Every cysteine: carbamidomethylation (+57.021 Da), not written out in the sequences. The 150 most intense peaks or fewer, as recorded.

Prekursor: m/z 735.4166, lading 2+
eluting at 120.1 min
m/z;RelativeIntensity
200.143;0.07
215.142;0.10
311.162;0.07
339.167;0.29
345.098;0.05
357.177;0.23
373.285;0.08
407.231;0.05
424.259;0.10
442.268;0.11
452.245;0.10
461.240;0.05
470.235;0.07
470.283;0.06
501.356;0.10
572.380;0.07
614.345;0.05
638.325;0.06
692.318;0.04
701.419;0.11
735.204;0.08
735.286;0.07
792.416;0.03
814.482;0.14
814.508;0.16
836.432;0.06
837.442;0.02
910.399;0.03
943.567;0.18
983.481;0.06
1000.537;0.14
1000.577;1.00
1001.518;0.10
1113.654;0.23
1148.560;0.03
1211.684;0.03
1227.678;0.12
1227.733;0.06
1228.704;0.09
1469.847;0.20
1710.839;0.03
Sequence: EINIGELEAQLLK
Assignment confidence: 99%
Close rivals: none close
PTMs: none
Error: +3.4 ppm
Matched intensity: 59%
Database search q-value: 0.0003
Residues whose order the peaks leave open: E1-I2, A9-Q10, L11-K13
Identified fragments: 373.29 y(3) +LLK, 572.38 y(5) +AQ, 701.42 y(6) +E, 814.51 y(7) +L, 943.57 y(8) +E, 1000.58 y(9) +G, 1113.65 y(10) +I, 1227.68 y(11) +N, 614.35 y(11)++, 357.18 b(3) +EIN, 339.17 b(3)-H2O, 452.25 b(4)-H2O, 638.33 b(6)-H2O, 215.14 a(2)

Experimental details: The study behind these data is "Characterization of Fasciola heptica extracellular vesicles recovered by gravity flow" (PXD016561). Taxonomy: Fasciola hepatica. Experimental condition: material: extracellular vesicles from excretory-secretory products; time: adult stage, 5 h culture; extract: gravity flow dialysis isolation. Proteolysis was carried out with trypsin.